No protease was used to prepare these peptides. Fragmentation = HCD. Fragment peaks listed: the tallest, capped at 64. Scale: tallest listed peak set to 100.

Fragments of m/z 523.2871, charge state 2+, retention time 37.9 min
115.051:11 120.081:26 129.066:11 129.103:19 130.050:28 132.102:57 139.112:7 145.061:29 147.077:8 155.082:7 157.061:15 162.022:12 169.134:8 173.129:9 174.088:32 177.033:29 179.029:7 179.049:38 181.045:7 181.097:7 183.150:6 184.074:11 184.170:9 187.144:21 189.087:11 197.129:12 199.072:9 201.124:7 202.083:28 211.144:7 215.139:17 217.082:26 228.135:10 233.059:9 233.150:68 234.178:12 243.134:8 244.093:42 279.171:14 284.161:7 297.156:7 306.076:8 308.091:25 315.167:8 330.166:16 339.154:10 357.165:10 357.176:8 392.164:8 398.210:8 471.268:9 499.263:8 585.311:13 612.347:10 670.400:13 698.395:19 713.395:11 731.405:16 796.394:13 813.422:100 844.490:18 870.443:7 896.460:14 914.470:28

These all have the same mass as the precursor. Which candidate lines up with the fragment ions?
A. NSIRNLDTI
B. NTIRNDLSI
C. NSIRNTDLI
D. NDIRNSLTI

(A)
Matched b and y ions by option: 11 for A, 2 for B, 8 for C and 5 for D.

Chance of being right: 99%
Peak labels: {"132.102": "y1", "233.150": "y2", "731.405": "y6", "844.490": "y7", "202.083": "b2", "315.167": "b3", "471.268": "b4", "585.311": "b5", "698.395": "b6", "813.422": "b7", "914.470": "b8", "215.139": "y2-H2O", "330.166": "y3-H2O", "713.395": "y6-H2O", "184.074": "b2-H2O", "297.156": "b3-H2O", "796.394": "b7-NH3", "398.210": "b7-H2O²⁺", "896.460": "b8-H2O", "174.088": "a2", "670.400": "a6", "173.129": "internal SI-CO", "189.087": "internal DT-CO", "199.072": "internal DT-H2O", "201.124": "internal SI", "217.082": "internal DT", "228.135": "internal NL", "499.263": "internal RNLD"}